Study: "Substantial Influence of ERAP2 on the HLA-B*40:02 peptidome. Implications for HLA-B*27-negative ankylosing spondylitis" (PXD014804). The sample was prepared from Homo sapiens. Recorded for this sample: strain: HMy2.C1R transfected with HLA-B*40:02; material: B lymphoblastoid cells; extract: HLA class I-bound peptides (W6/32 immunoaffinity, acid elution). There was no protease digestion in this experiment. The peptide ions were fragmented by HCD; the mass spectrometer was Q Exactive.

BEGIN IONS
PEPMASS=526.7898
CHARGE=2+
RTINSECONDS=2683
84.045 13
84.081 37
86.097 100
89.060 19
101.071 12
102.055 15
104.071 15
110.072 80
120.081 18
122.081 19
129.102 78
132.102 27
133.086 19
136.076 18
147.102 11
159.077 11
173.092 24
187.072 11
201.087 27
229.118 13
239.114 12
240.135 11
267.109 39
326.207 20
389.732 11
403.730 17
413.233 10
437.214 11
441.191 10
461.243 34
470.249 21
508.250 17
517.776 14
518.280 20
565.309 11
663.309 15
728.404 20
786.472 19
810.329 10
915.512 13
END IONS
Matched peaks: 132.102 is y1; 786.472 is y7; 915.512 is y8; 267.109 is b2; 437.214 is b4; 565.309 is b5; 403.730 is b7(2+); 461.243 is b8(2+); 229.118 is y2-H2O; 239.114 is a2; 518.280 is precursor-NH3(2+); 84.045 is imm. E-H2O; 84.081 is imm. K-NH3; 86.097 is imm. L/I; 101.071 is imm. Q; 102.055 is imm. E; 110.072 is imm. H
First choice: HEVAKQLDL
P(correct): 99%
PTMs: none | Elemental formula: C46H77N13O15 | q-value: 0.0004 | Order taken from the database: V3-A4, Q6-L7